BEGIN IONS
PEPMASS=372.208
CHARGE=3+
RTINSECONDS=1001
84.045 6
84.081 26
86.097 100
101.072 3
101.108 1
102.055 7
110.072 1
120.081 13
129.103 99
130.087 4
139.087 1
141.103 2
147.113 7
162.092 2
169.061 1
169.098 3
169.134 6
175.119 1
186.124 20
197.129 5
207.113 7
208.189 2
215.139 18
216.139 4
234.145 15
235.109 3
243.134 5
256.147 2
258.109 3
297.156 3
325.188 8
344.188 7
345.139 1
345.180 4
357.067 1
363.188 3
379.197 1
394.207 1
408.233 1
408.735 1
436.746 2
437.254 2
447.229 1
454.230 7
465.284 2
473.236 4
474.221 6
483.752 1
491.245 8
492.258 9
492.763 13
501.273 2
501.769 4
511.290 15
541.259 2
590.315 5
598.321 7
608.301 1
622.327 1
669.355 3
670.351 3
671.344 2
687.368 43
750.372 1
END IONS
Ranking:
- LEGKPVQESK 0.99
Formula: C48H83N13O17
Explained intensity: 81%
Stretches of unproven order: L1-E2
Peak labels: 84.05 [imm(E-H2O)] | 84.08 [imm(K-NH3)] | 86.10 [imm(L/I)] | 101.07 [imm(Q)] | 101.11 [imm(K)] | 102.06 [imm(E)] | 129.10 [y1-H2O+] | 130.09 [y1-NH3+] | 147.11 [y1+] | 169.13 [int. PV-CO] | 186.12 [int. GK] | 197.13 [int. PV] | 215.14 [a2+] | 234.15 [y2+] | 243.13 [b2+] | 258.11 [int. QE] | 325.19 [int. PVQ] | 344.19 [y6++] | 345.14 [int. QES] | 345.18 [y3-H2O+] | 363.19 [y3+] | 408.23 [y7++] | 436.75 [y8++] | 454.23 [int. PVQE] | 473.24 [y4-H2O+] | 474.22 [y4-NH3+] | 491.25 [y4+] | 492.26 [y9-H2O++] | 541.26 [int. PVQES] | 590.32 [y5+] | 669.36 [y6-H2O+] | 687.37 [y6+]

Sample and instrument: Taxon: Burkholderia sp. H5.7(2011). Conditions of this sample: strain: SRS-46; genome: SAMN08567954; material: cells; treatment: untreated (no uranium); dose: 0 µM uranium; time: 1 day; medium: 4 M medium with 0.04% yeast extract. The protease used was trypsin. Measurements were performed with Q Exactive as the instrument.